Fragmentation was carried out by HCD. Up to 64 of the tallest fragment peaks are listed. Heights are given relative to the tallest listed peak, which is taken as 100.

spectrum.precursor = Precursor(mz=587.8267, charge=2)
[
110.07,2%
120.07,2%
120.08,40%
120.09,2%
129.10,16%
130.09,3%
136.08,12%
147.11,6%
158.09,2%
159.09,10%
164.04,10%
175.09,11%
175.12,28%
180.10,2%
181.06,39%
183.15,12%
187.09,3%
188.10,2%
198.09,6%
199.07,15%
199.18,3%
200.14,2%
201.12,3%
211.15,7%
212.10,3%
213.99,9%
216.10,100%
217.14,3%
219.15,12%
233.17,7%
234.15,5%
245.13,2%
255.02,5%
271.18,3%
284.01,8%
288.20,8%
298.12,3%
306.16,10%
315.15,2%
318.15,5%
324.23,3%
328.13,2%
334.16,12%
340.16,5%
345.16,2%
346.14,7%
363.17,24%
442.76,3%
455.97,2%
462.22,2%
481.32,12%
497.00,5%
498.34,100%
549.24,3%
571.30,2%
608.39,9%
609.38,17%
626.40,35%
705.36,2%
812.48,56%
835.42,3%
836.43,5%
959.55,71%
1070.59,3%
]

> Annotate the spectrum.
216.10	b2
498.34	y4
959.55	y7
812.48	y6
120.08	imm. F
626.40	y5
175.12	y1
363.17	b3
609.38	y5-NH3
199.07	b2-NH3
334.16	FW internal
183.15	PL-CO internal
481.32	y4-NH3
159.09	imm. W
306.16	FW-CO internal
288.20	y2
346.14	b3-NH3
211.15	PL internal
198.09	b2-H2O
324.23	PLL internal
271.18	y2-NH3
1070.59	y8-NH3
315.15	WQ internal
345.16	b3-H2O
188.10	a2
158.09	y1-NH3
462.22	QFW internal

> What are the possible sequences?
SQFWQPLLR (0.99)

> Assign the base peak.
m/z 216.10 = b2; the first 2 residues (SQ), charge 1+.

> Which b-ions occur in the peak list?
b2 and b3.

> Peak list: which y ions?
y1, y2, y4, y5, y6 and y7.

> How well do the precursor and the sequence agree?
That is an error of +8.0 ppm, since the calculated m/z is 587.8220.